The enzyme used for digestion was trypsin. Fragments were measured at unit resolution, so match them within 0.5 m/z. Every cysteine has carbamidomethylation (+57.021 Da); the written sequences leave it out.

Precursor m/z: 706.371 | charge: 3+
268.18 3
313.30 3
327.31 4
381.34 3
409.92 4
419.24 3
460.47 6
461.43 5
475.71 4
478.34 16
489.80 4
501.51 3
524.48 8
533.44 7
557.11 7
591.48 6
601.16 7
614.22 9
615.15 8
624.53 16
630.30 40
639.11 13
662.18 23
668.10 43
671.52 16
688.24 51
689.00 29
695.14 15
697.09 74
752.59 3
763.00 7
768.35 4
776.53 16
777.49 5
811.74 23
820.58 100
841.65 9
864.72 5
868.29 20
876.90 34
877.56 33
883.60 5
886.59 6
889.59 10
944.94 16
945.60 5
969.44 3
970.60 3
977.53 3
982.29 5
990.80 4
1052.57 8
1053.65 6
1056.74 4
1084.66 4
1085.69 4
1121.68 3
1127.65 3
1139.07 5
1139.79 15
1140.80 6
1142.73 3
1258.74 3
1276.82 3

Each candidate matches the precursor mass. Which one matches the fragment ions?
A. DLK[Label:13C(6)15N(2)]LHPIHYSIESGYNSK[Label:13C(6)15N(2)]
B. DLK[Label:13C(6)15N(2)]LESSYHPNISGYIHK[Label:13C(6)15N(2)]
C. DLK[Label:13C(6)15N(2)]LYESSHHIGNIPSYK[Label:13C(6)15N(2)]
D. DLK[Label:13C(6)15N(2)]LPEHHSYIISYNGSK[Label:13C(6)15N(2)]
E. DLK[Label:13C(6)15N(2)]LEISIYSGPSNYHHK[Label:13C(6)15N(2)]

D = DLK[Label:13C(6)15N(2)]LPEHHSYIISYNGSK[Label:13C(6)15N(2)].

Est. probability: 99%
Peaks accounted for: b4-H2O at 460.47; b4 at 478.34; b9-H2O^2+ at 524.48; b9^2+ at 533.44; y11^2+ at 639.11; y17^3+ at 668.10; b11^2+ at 671.52; y7 at 776.53; y7 13C at 777.49; y14-H2O^2+ at 811.74; y14^2+ at 820.58; b7 at 841.65; y15-H2O^2+ at 868.29; y15^2+ at 876.90; y8 at 889.59; y16^2+ at 944.94; b17^2+ at 982.29; y9 at 1052.57; y9 13C at 1053.65; y10-H2O at 1121.68; y10 at 1139.79; y10 13C at 1140.80; y11-H2O at 1258.74; y11 at 1276.82